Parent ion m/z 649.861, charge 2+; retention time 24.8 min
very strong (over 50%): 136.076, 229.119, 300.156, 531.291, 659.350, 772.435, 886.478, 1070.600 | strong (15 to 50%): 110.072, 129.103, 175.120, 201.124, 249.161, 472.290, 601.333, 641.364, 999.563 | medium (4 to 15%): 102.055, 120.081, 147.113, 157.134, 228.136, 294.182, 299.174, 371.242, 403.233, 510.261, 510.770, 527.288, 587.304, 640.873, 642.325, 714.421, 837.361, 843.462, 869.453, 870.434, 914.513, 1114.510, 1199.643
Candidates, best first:
1) VEALNLQGAVER, near certain, 99%
Mods: none; Matched intensity: 67%; Protein: Glycoprotease family protein, putative (DVU_0864, Q72DR5); Neutral mass: 1297.707 Da
Matched peaks:
  102.06 immonium E
  175.12 y1
  201.12 a2
  228.14 LN internal
  229.12 b2
  299.17 ALN internal
  300.16 b3
  403.23 y3
  510.26 b5-NH3
  527.29 b5
  531.29 y5
  642.33 y6-NH3
  659.35 y6
  772.44 y7
  869.45 y8-NH3
  886.48 y8
  999.56 y9
  1070.60 y10
  1199.64 y11

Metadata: Species in the dataset: Nitratidesulfovibrio vulgaris str. Hildenborough and Methanococcus maripaludis S2. Sample details: material: whole cells; medium: CCMA medium, anaerobic, 37 °C; time: stationary phase. Digest: trypsin. Which instrument and fragmentation? Orbitrap Exploris 480 and HCD.